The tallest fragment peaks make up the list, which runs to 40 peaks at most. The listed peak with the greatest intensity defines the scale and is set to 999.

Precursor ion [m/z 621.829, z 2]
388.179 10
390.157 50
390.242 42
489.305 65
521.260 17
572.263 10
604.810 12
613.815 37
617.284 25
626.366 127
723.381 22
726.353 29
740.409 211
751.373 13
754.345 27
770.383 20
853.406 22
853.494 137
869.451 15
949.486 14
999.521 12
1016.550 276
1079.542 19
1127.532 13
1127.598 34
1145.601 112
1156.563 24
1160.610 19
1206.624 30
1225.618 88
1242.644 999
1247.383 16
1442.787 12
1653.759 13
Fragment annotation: 1242.644 precursor+ | 1016.550 y8+ | 740.409 y6+ | 853.494 y7+ | 626.366 y5+ | 1145.601 y9+ | 489.305 y4+ | 390.157 b3+ | 390.242 y3+ | 1127.598 y9-H2O+ | 726.353 a6+ | 754.345 b6+ | 617.284 b5+ | 723.381 y6-NH3+ | 853.406 b7+ | 999.521 y8-NH3+
What it could be:
1. PEYLNHVSKR (0.99)
Mods: none
Calculated monoisotopic mass: 1241.6517 Da
Share of listed intensity explained: 85%
Source protein: Cullin-4A (CUL4A, Q13619)
Organism: Homo sapiens
Precursor neutral mass: 1241.643 Da
Residues the ladder does not order: S8-R10

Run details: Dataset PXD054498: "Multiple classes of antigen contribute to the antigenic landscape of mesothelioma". Sample species: Homo sapiens. The study maps the HLA class I immunopeptidome of mesothelioma to find candidate vaccine antigens such as cancer-testis antigens, endogenous retrovirus peptides and modified peptides. This deposit holds four pleural effusion cell samples, one per patient with epithelioid mesothelioma, each analysed once; there is no control group. The sample: material: pleural effusion cells; clinical group: epithelioid malignant pleural mesothelioma; extract: HLA class I peptides (W6/32 immunoprecipitation). No protease was added before measurement. Spectrometer: Bruker Daltonics timsTOF series.